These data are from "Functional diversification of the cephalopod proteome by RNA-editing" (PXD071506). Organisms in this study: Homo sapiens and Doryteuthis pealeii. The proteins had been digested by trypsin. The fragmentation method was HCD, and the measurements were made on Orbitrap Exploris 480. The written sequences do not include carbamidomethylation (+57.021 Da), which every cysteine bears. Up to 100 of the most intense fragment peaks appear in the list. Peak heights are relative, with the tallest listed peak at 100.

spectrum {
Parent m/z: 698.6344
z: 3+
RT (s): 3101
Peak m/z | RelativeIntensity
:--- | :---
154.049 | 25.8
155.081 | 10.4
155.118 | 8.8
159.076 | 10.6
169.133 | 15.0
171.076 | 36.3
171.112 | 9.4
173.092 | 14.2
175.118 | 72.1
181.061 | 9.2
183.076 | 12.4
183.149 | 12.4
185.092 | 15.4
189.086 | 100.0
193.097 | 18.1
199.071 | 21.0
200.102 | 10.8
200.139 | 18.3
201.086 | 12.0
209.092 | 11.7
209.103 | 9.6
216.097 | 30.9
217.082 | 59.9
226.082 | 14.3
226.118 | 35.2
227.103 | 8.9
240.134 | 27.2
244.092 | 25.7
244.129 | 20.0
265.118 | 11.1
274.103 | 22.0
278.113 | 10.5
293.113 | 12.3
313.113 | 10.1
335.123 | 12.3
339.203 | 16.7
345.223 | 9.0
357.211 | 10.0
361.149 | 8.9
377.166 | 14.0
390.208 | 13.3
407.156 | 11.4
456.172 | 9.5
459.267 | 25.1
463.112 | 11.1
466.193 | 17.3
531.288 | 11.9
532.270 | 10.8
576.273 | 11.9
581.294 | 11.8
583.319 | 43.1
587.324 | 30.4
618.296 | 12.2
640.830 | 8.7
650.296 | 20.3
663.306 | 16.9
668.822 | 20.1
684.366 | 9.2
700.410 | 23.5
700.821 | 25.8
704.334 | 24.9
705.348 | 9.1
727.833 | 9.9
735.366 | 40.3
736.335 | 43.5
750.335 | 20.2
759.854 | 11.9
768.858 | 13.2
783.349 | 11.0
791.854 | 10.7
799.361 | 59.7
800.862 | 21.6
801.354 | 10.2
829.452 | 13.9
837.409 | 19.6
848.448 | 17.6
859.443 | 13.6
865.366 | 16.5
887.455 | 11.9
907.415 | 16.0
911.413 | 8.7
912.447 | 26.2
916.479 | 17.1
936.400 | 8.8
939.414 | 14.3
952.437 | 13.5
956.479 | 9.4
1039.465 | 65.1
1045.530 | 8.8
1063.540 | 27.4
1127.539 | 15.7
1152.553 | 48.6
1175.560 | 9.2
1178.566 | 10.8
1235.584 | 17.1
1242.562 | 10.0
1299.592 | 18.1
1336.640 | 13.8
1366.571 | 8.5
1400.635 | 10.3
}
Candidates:
#1 SEGGYEATGDSQISMKMM[+15.9949]R 45%
#2 SEGGYEATGDSQISMKM[+15.9949]MR 45%
Measured neutral mass: 2092.881 Da
Peak assignments for the leading candidate: 175.12 = y1 +R; 227.10 = y3++ +MM[+15.9949]; 581.29 = y4 +K; 799.36 = y6 +SM; 912.45 = y7 +I; 1127.54 = y9 +SQ; 1242.56 = y10 +D; 1299.59 = y11 +G; 650.30 = y11++; 1400.64 = y12 +T; 700.82 = y12++; 736.34 = y13++ +A; 800.86 = y14++ +E; 939.41 = y17++ +GGY; 217.08 = b2 +SE; 274.10 = b3 +G; 735.37 = y6-CH4SO; 848.45 = y7-CH4SO; 1063.54 = y9-CH4SO; 1178.57 = y10-CH4SO; 1235.58 = y11-CH4SO; 618.30 = y11-CH4SO++; 1336.64 = y12-CH4SO; 668.82 = y12-CH4SO++; 727.83 = y13-NH3++; 768.86 = y14-CH4SO++; 791.85 = y14-H2O++; 907.42 = y17-CH4SO++; 199.07 = b2-H2O; 313.11 = b4-H2O; 189.09 = a2; 226.08 = int(EGG-H2O); 244.09 = int(EGG); 278.11 = int(GGY); 407.16 = int(EGGY)